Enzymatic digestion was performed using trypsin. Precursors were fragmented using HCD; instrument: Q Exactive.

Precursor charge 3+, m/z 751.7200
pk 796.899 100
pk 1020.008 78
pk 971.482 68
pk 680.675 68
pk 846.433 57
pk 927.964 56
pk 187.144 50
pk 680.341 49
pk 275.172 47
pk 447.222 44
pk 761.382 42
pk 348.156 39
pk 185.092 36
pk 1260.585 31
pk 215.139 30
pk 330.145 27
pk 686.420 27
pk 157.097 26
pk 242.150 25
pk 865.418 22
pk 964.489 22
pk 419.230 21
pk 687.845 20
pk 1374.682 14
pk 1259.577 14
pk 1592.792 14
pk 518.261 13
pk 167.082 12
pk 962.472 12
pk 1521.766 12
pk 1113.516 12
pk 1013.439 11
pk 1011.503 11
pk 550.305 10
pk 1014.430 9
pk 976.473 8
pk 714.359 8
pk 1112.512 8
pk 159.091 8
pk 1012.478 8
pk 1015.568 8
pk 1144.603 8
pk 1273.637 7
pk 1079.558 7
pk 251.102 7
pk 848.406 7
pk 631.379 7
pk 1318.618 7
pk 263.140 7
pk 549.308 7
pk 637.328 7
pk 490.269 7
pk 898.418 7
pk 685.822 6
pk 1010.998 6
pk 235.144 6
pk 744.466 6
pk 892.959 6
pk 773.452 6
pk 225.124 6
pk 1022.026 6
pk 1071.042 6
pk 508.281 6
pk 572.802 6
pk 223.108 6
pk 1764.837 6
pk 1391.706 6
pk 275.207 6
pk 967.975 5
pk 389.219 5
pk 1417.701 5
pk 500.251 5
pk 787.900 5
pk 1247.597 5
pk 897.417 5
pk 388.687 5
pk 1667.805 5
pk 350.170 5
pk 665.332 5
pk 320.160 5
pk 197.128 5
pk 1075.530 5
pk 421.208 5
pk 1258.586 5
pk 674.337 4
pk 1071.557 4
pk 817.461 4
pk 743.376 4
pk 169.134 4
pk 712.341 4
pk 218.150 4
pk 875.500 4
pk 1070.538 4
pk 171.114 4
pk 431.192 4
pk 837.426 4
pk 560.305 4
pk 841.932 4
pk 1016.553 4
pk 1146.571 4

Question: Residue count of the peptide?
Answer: 21 residues long.

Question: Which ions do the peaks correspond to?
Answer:
m/z 218.15: y2 +AK
m/z 275.17: y3 +G
m/z 447.22: y5 +GD
m/z 560.31: y6 +I
m/z 508.28: y10^2+
m/z 1144.60: y11 +E
m/z 572.80: y11^2+
m/z 1273.64: y12 +E
m/z 637.33: y12^2+
m/z 1374.68: y13 +T
m/z 687.85: y13^2+
m/z 1521.77: y14 +F
m/z 761.38: y14^2+
m/z 1592.79: y15 +A
m/z 796.90: y15^2+
m/z 846.43: y16^2+ +V
m/z 927.96: y17^2+ +Y
m/z 971.48: y18^2+ +S
m/z 1020.01: y19^2+ +P
m/z 680.34: y19^3+
m/z 1070.54: y20^2+ +T
m/z 215.14: b2 +IT
m/z 787.90: y15-H2O^2+
m/z 837.43: y16-H2O^2+
m/z 962.47: y18-H2O^2+
m/z 1011.00: y19-H2O^2+
m/z 1011.50: y19-NH3^2+
m/z 197.13: b2-H2O
m/z 187.14: a2
m/z 157.10: internal-PS-CO
m/z 167.08: internal-PS-H2O
m/z 171.11: internal-VA
m/z 185.09: internal-PS
m/z 223.11: internal-SY-CO
m/z 235.14: internal-YV-CO
m/z 251.10: internal-SY
m/z 263.14: internal-YV
m/z 320.16: internal-AFT
m/z 330.15: internal-PSY-H2O
m/z 348.16: internal-PSY
m/z 350.17: internal-SYV
m/z 419.23: internal-VAFT
m/z 421.21: internal-SYVA
m/z 518.26: internal-PSYVA
m/z 665.33: internal-PSYVAF
m/z 680.68: y19^3+ 13C
m/z 1071.04: y20^2+ 13C

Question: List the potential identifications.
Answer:
1. ITPSYVAFTEEGERLIGDGAK | 99%